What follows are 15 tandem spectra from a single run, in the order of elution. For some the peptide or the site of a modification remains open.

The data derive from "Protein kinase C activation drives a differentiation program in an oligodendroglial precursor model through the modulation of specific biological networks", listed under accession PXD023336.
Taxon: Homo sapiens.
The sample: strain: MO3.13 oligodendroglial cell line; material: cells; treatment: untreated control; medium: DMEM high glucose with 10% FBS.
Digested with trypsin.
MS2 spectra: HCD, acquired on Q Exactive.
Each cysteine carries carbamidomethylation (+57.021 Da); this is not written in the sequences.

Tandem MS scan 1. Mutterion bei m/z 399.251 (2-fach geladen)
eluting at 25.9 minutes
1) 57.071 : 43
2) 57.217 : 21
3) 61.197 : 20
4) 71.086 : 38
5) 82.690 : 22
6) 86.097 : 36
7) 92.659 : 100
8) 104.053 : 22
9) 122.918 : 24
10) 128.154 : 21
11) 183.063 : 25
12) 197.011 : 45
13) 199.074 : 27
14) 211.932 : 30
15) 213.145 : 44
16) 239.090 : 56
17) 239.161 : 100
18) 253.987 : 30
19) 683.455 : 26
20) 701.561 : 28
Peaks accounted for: no assignments
Peptide call: none found

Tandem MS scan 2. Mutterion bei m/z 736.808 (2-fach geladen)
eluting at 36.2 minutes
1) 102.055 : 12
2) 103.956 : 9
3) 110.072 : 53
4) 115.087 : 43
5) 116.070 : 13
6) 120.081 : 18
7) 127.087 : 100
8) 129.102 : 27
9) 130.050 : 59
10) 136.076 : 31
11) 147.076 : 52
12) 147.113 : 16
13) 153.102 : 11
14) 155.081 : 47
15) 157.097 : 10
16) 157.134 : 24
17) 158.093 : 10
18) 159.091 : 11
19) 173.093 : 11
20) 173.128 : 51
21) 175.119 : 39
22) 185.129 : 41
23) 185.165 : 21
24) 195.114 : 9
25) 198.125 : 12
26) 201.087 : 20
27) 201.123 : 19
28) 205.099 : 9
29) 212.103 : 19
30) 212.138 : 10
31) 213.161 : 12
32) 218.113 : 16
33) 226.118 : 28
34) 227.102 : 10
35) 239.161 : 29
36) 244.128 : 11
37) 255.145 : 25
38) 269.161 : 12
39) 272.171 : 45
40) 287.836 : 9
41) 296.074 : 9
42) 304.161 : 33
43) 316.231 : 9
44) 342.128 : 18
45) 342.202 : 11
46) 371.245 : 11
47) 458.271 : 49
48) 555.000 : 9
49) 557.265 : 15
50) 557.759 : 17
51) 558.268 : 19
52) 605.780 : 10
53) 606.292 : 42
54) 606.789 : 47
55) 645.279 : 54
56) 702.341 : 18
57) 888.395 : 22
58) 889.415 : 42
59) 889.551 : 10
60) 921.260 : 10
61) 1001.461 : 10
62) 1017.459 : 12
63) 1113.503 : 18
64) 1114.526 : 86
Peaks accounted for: no assignments
Peptide call: unknown

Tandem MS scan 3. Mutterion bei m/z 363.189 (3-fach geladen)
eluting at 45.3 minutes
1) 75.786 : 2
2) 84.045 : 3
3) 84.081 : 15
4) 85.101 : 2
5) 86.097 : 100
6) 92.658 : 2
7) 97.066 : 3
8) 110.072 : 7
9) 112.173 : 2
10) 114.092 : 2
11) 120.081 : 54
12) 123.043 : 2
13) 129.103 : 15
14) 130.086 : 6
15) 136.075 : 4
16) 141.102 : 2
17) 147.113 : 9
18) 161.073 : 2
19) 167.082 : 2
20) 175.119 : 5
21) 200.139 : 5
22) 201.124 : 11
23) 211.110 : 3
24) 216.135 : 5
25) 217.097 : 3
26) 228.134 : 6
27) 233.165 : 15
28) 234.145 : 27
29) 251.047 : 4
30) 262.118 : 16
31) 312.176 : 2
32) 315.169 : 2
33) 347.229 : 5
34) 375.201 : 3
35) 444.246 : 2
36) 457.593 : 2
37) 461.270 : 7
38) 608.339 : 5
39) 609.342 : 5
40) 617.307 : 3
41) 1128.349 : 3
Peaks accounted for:
y_1 +K 147.113
y_2 +S 234.145
y_3 +L 347.229
b_2 +LS 201.124
y_1-H2O 129.103
y_1-NH3 130.086
y_2-H2O 216.135
immonium K-NH3 84.081
immonium L/I 86.097
immonium Y 136.075
Peptide call: LSMVM[Oxidation]YLSK
Chance of being right: 45%
Competing matches: LSM[Oxidation]VMYLSK, probability 25%; something unlisted, probability 30%

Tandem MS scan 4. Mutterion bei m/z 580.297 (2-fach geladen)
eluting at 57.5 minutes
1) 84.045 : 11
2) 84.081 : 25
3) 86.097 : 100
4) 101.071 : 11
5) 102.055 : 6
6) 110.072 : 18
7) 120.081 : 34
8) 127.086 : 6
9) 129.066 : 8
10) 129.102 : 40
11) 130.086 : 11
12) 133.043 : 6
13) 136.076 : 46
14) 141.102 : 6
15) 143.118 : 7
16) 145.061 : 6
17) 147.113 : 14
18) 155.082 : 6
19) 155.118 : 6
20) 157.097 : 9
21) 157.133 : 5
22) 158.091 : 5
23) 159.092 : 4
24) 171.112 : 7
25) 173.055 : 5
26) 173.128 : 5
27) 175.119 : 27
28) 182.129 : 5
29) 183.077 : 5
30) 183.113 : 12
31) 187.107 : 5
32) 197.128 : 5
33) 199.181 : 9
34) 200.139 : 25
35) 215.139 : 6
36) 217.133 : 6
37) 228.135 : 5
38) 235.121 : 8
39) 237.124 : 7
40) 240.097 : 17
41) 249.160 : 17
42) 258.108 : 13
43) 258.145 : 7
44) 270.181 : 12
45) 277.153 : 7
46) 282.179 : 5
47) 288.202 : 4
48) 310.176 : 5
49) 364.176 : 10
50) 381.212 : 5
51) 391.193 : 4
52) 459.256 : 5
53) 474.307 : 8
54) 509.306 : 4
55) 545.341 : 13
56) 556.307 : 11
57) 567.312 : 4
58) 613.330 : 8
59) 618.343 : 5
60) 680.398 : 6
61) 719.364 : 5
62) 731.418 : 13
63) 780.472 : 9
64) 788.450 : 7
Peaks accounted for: no assignments
Peptide call: no reliable match

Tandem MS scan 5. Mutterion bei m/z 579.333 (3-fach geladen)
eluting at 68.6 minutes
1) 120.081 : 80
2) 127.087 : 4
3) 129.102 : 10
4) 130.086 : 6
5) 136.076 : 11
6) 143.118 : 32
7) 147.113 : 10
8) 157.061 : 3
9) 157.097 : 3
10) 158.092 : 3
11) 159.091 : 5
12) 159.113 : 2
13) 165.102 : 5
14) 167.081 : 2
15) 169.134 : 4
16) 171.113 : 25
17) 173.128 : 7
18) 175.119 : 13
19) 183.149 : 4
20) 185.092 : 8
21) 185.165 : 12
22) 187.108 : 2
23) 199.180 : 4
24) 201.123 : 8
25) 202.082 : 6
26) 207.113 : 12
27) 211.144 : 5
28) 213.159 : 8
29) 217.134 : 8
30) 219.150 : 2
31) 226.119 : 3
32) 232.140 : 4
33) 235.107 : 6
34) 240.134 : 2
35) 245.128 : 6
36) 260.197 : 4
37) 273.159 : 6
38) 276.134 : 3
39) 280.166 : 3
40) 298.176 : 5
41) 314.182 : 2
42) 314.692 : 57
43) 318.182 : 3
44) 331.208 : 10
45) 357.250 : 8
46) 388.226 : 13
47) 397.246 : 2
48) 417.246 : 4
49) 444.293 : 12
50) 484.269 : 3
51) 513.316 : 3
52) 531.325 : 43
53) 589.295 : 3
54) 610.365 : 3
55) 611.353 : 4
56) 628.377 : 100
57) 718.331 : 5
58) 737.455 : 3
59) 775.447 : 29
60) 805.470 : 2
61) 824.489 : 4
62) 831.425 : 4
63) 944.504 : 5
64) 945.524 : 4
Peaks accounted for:
y_1 +R 175.119
y_6++ 331.208
b_5 610.365
y_1-NH3 158.092
y_2-NH3 245.128
y_12-H2O++ 611.353
b_2-H2O 226.119
Peptide call: KDRPLPPPSSLKASSR
Chance of being right: 40%
Competing matches: LGSLRLSLHSFRHGR, probability 5%; something unlisted, probability 55%

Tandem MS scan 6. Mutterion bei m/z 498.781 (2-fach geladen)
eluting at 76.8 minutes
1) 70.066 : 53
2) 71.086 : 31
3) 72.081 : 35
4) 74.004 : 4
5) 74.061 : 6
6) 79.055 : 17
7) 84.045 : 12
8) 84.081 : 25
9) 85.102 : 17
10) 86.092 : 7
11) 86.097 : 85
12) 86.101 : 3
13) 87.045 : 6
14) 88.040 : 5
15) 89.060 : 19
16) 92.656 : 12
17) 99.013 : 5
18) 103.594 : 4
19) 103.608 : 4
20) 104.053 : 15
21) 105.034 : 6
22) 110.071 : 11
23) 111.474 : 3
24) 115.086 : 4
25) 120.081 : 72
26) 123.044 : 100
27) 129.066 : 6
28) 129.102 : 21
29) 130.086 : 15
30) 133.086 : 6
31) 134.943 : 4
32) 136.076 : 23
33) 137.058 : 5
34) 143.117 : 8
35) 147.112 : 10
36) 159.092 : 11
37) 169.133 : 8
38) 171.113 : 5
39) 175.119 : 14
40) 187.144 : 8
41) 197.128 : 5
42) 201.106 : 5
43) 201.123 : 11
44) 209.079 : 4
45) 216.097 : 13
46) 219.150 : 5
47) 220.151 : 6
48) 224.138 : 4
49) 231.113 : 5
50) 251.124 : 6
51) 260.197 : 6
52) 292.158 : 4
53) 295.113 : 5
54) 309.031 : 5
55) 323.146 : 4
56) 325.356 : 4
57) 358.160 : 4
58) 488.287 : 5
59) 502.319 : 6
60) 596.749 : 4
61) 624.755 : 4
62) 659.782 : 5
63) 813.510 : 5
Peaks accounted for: no assignments
Peptide call: no peptide assigned

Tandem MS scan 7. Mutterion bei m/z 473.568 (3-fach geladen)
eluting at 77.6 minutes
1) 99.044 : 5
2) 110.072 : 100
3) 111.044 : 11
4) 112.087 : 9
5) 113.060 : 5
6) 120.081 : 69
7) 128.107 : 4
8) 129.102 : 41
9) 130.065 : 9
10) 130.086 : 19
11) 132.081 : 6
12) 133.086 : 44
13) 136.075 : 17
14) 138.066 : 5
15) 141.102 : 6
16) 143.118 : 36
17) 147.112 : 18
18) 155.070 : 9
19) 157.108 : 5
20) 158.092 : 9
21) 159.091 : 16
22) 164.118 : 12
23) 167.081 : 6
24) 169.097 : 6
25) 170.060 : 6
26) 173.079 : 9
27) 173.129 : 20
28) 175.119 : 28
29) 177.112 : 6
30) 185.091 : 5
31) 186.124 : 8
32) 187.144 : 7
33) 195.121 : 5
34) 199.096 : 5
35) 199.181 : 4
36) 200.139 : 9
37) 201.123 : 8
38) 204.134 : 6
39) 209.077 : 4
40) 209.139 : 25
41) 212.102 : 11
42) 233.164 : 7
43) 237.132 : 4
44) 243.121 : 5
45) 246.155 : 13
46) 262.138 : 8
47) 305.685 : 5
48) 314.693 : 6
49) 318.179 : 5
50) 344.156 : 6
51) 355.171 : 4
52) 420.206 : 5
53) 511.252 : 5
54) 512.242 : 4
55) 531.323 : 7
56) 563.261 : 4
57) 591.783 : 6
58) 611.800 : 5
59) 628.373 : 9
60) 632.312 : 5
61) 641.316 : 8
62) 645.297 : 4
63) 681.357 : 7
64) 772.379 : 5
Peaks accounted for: no assignments
Peptide call: no peptide assigned

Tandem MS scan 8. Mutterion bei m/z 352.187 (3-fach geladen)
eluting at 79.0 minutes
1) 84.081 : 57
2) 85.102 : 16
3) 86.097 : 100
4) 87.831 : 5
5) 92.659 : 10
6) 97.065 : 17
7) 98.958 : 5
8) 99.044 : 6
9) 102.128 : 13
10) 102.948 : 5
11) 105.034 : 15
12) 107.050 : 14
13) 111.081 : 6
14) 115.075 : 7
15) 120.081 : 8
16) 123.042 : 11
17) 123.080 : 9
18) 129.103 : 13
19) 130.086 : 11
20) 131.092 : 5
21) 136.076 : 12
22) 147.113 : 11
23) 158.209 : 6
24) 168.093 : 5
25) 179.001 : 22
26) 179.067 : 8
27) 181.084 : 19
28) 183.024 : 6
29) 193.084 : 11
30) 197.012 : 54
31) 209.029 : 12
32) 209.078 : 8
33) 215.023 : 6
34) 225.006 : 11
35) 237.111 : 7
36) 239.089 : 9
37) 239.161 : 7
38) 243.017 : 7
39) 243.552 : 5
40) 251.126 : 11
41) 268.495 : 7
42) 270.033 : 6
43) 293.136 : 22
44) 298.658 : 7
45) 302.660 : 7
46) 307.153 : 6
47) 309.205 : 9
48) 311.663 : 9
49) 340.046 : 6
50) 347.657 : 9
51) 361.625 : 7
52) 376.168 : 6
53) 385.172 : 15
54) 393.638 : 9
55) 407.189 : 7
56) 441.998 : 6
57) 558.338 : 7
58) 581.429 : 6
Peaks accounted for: no assignments
Peptide call: no peptide assigned

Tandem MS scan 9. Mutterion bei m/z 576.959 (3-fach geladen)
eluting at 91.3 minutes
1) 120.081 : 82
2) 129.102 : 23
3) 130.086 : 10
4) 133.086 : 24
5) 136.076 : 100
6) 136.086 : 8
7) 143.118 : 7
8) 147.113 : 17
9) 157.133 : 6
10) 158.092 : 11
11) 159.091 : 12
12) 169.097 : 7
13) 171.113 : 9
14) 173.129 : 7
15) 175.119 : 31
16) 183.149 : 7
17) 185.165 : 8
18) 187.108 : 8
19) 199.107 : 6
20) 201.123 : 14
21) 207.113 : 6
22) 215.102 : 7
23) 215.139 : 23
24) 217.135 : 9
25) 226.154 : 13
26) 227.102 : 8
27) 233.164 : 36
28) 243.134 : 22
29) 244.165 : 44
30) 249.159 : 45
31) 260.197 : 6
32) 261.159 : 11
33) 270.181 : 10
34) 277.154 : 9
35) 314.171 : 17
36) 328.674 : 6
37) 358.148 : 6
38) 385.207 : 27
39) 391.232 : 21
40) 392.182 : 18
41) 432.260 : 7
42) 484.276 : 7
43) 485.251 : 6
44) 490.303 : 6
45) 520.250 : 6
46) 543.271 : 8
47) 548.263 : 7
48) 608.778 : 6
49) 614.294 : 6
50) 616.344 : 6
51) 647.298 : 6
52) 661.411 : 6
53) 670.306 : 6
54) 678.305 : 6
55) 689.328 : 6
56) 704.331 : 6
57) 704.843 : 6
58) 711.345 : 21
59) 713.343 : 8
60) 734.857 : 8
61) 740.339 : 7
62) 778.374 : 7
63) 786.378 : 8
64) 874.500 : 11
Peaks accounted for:
y_1 +K 147.113
y_5 614.294
b_2 +LF 261.159
b_13++ 734.857
y_1-H2O 129.102
y_1-NH3 130.086
a_2 233.164
immonium F 120.081
Peptide call: LFPDVLFPADSEHNK
Chance of being right: 35%
Competing matches: something unlisted, probability 65%

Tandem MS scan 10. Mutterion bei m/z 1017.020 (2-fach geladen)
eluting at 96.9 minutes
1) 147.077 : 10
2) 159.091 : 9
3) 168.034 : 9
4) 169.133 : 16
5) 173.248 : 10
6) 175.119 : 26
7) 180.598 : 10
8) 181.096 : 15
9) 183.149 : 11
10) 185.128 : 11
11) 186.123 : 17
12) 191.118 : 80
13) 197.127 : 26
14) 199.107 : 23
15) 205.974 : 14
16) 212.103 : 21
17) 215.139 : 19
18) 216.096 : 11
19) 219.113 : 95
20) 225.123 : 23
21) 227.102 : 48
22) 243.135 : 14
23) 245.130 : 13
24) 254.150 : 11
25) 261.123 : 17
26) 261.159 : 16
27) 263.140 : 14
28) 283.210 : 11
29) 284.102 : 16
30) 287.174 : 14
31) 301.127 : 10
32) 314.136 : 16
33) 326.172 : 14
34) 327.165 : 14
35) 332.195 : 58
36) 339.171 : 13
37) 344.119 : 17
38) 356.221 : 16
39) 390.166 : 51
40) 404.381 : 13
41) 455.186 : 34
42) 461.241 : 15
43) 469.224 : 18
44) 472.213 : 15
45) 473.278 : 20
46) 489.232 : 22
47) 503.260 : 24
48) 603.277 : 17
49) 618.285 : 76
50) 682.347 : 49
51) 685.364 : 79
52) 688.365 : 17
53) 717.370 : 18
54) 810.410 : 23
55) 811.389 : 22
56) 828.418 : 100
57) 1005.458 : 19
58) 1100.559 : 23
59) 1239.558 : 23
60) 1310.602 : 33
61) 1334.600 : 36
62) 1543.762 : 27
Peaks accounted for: no assignments
Peptide call: no peptide assigned

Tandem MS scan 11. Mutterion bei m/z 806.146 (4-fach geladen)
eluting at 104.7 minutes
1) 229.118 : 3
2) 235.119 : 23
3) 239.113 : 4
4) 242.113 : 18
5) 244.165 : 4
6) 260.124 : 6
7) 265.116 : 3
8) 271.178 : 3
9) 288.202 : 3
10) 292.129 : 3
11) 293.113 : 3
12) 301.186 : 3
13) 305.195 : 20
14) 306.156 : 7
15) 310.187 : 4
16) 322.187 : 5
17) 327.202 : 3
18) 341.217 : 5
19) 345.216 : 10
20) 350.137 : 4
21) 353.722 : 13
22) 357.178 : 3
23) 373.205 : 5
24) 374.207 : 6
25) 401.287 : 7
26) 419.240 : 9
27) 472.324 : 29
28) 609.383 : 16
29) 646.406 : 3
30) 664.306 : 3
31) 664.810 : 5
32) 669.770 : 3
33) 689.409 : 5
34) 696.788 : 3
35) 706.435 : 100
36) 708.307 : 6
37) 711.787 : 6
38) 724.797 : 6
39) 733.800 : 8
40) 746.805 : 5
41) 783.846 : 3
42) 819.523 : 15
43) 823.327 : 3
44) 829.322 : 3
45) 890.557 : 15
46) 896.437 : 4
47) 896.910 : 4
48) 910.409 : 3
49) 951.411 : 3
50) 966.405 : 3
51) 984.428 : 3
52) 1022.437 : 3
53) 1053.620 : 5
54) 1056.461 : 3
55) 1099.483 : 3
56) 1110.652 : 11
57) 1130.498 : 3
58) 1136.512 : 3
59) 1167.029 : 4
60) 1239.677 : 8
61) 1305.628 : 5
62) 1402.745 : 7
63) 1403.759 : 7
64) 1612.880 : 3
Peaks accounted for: no assignments
Peptide call: unassigned

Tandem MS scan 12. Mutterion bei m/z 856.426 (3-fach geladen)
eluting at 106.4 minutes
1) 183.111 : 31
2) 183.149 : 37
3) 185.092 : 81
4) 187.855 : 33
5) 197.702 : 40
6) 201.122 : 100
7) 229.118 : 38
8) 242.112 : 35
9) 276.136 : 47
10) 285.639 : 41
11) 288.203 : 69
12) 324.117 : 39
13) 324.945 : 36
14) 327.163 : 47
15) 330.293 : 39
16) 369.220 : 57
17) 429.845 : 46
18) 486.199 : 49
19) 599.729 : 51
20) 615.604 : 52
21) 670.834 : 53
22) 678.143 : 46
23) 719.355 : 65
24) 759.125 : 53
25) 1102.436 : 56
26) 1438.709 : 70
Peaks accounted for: no assignments
Peptide call: no reliable match

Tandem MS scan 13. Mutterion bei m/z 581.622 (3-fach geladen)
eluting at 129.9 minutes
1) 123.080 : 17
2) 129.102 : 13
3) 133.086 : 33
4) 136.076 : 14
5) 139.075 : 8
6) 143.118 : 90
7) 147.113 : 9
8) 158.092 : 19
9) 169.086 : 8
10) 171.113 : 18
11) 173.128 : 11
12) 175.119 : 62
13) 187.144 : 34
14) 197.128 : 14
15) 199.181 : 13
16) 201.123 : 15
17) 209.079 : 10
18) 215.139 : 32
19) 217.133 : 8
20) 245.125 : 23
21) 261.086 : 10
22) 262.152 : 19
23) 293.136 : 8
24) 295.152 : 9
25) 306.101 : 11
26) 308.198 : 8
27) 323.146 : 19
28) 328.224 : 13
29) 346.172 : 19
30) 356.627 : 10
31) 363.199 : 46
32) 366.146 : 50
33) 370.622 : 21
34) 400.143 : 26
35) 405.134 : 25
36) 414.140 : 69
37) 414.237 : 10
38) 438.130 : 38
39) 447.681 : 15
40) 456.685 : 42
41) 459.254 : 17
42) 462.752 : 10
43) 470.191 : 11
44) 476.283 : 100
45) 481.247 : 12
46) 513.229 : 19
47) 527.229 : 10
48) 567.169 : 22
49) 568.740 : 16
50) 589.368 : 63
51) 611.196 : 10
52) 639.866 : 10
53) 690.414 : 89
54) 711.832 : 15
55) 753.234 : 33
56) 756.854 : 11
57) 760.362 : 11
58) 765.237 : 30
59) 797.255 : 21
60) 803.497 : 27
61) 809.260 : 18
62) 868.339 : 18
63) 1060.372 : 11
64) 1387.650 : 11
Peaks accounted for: no assignments
Peptide call: unassigned

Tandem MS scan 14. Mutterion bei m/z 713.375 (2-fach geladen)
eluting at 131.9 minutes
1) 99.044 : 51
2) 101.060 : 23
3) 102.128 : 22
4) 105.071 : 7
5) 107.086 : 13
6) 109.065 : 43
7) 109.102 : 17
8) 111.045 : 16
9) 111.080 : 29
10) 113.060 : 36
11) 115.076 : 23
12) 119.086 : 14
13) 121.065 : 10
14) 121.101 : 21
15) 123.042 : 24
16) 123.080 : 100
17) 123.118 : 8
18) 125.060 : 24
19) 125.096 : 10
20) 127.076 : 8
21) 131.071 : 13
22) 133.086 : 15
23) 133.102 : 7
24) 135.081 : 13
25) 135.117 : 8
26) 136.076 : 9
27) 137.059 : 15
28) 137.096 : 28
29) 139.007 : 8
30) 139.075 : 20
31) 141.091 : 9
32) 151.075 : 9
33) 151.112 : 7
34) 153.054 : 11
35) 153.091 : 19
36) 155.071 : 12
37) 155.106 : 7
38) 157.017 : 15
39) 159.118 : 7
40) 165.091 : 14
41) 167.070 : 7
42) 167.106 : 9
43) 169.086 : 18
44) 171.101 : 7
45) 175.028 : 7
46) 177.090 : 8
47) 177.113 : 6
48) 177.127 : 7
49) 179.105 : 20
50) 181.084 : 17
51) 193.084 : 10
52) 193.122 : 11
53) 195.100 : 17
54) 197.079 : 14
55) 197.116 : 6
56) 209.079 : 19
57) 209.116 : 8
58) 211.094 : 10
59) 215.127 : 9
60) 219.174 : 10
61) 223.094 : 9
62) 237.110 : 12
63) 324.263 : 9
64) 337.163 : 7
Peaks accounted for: no assignments
Peptide call: unassigned

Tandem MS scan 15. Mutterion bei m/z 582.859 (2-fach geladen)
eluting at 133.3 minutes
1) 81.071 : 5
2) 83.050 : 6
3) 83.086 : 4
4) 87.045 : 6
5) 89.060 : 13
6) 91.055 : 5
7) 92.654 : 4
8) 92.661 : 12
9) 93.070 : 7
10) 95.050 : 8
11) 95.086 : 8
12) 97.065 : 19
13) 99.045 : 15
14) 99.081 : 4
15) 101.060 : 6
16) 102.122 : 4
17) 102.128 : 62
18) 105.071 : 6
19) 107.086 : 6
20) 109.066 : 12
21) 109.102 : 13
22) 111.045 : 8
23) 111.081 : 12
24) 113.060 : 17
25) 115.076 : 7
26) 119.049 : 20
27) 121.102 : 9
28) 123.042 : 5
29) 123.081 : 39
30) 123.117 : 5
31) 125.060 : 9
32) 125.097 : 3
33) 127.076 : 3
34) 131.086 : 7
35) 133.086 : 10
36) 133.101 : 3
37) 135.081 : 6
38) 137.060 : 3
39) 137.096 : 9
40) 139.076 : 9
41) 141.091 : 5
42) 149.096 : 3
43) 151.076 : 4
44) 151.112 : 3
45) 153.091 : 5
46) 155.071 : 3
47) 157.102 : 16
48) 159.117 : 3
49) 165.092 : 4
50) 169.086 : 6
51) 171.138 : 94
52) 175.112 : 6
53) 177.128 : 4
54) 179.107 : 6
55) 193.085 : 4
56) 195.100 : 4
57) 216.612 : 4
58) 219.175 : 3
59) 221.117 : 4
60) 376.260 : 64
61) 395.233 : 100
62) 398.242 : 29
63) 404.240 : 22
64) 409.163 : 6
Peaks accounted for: no assignments
Peptide call: none found